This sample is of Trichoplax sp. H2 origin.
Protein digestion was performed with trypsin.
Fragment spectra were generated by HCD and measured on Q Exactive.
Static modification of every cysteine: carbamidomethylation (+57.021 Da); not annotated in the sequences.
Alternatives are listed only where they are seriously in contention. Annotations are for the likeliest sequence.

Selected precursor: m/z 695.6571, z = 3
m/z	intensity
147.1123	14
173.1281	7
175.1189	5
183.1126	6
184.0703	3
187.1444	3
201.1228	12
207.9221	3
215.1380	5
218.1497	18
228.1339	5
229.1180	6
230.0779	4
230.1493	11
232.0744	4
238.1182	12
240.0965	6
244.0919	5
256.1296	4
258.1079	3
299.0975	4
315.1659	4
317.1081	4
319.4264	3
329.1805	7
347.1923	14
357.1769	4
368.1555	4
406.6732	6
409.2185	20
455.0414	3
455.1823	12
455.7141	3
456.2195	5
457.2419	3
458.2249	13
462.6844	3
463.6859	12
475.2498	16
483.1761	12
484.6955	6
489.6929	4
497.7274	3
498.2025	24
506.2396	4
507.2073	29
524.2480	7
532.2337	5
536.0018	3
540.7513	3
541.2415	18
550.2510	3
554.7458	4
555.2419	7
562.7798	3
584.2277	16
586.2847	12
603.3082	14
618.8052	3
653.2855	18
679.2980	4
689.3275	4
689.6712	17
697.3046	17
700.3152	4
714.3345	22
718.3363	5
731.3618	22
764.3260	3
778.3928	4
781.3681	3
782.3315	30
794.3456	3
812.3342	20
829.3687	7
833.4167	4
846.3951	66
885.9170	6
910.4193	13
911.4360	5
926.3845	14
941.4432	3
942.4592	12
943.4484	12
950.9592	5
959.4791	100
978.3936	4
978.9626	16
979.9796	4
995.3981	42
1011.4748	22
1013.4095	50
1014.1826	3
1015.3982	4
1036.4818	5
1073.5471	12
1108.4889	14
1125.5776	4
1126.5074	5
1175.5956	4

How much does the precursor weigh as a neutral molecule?
2083.949 Da; that is (m/z − 1.00728) times 3.

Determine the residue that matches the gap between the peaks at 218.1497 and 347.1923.
Observed difference: 129.0426. Matching residue: glutamate (E). Residue mass: 129.0426.

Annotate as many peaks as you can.
959.4791 y8
846.3951 y7
1013.4095 b9
995.3981 b9-H2O
507.2073 b9 2+
498.2025 b9-H2O 2+
731.3618 y6
714.3345 y6-NH3
812.3342 b7
218.1497 y2
697.3046 b6
584.2277 b5
475.2498 y4
147.1123 y1
347.1923 y3
926.3845 b8
603.3082 y5
1108.4889 b10-H2O
458.2249 y4-NH3
201.1228 y2-NH3
483.1761 b4
942.4592 y8-NH3
455.1823 b8-NH3 2+
586.2847 y5-NH3
329.1805 y3-H2O
555.2419 b10-NH3 2+
829.3687 y7-NH3
240.0965 internal-QE-H2O
229.1180 internal-ID
406.6732 b7 2+
244.0919 internal-DQ
215.1380 internal-TI
317.1081 internal-DNS
357.1769 internal-LDQ
299.0975 internal-DNS-H2O
230.0779 internal-DN
679.2980 b6-H2O
232.0744 b2
554.7458 b10-H2O 2+
457.2419 y4-H2O
258.1079 internal-QE
187.1444 internal-TI-CO

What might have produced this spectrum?
ACNHTIDNSILDQQQEAK (99%)
Probable second peptide in the scan: KGESQTSLEITKEEDFSR/3 at m/z 695.34, with y1 175.1189, b3 315.1659, y3 409.2185, y4 524.2480, y5 653.2855, b7 718.3363, y6 782.3315, y7 910.4193, y8 1011.4748, b10 1073.5471